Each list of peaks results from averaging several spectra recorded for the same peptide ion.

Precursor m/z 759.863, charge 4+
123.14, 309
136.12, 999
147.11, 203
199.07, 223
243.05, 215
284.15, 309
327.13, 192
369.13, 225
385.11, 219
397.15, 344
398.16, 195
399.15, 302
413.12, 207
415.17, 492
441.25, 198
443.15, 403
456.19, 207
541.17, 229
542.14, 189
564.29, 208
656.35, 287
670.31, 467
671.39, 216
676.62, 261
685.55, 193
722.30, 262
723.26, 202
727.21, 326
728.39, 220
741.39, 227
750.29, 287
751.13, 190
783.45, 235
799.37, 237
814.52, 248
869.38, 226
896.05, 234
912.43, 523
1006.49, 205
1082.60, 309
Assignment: KLDALEIELGYYEEQ[Deamidated]ATEAAAAEENHK (0.65); or KLDALEIELGYYEEQATEAAAAEEN[Deamidated]HK (0.30)
Fragment assignments (best match): 136.12 [Y immonium]; 147.11 [y1]; 284.15 [y2]; 398.16 [y3]; 541.17 [b5]; 656.35 [y5]; 670.31 [b6]; 671.39 [b6 isotope]; 727.21 [y6]; 741.39 [y14-18(2+)]; 750.29 [y14(2+)]; 783.45 [b7]; 869.38 [y8]; 912.43 [b8]; 1006.49 [y18(2+)]; 1082.60 [b10]

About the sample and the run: Sample source (organism): Zea mays. Fragmentation: HCD. MS2 resolution: low (0.5 m/z tolerance).